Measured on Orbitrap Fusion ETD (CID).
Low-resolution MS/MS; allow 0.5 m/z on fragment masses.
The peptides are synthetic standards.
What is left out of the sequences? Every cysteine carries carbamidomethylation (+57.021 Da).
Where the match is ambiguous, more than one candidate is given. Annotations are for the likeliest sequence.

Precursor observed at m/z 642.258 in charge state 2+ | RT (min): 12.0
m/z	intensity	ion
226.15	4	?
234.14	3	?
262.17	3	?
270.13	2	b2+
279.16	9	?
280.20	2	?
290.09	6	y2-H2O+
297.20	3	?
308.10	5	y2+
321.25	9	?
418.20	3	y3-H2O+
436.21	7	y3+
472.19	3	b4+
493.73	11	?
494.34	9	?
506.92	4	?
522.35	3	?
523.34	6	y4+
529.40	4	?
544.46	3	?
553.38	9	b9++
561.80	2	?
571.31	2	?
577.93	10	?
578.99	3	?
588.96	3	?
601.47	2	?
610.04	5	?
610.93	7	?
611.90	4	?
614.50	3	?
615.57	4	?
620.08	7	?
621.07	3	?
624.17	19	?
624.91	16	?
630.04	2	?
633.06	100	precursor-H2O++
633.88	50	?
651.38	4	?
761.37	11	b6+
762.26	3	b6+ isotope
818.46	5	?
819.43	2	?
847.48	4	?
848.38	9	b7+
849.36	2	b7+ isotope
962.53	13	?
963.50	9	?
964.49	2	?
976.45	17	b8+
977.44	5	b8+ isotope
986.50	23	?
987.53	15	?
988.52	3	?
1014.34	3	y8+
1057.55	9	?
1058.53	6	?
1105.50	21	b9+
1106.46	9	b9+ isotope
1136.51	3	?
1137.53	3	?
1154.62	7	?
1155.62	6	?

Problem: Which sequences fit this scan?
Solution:
1. LRSDCESQEC | 0.99